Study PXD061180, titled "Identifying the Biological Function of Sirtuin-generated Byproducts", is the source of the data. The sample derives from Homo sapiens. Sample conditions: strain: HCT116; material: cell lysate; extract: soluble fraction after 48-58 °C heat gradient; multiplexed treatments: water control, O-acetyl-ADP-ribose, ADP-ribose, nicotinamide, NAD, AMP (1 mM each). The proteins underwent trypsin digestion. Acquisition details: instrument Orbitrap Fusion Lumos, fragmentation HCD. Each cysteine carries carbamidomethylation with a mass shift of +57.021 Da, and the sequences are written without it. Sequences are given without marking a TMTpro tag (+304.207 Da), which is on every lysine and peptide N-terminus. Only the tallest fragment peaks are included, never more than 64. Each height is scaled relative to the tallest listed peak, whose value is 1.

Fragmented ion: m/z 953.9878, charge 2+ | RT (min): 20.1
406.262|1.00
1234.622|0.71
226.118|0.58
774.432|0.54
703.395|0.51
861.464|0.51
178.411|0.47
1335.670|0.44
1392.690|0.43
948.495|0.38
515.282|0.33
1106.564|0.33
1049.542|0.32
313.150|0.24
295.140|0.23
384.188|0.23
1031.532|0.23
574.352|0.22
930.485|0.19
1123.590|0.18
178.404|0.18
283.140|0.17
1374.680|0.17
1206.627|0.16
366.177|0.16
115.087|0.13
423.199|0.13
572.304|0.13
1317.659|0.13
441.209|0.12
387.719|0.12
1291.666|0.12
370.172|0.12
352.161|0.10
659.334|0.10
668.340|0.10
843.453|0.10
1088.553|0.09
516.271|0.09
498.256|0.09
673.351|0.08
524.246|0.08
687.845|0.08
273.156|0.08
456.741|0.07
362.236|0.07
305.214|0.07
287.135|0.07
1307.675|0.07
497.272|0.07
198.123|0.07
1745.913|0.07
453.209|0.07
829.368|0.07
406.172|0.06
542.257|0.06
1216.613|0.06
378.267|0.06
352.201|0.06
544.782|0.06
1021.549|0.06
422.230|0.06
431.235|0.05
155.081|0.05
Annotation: 406.262: b1; 1234.622: b10; 226.118: internal PQ; 774.432: b5; 703.395: b4; 861.464: b6; 1335.670: b11; 1392.690: b12; 948.495: b7; 515.282: y5; 1106.564: b9; 1049.542: b8; 313.150: internal PQS; 295.140: internal PQS-H2O; 384.188: internal QTGP; 1031.532: b8-H2O; 574.352: b3; 930.485: b7-H2O; 283.140: internal GPQ; 1374.680: b12-H2O; 1206.627: a10; 572.304: y6; 1317.659: b11-H2O; 370.172: internal GPQS; 843.453: b6-H2O; 1088.553: b9-H2O; 498.256: y5-NH3; 673.351: y7; 305.214: whole tag; 287.135: internal TGQ; 1307.675: a11; 497.272: y5-H2O; 198.123: internal PQ-CO; 1216.613: b10-H2O; 378.267: a1; 1021.549: a8; 155.081: internal GP
Ranked matches:
#1 TPAEASSTGQTGPQSAL (99%)
Error: +0.3 ppm
Explained intensity: 76%
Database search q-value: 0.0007
Source protein: Small ribosomal subunit protein mS40 (MRPS18B, Q9Y676)
Location: 242-258
Neutral mass: 1905.961 Da
Stretches of unproven order: P2-A3, P13-L17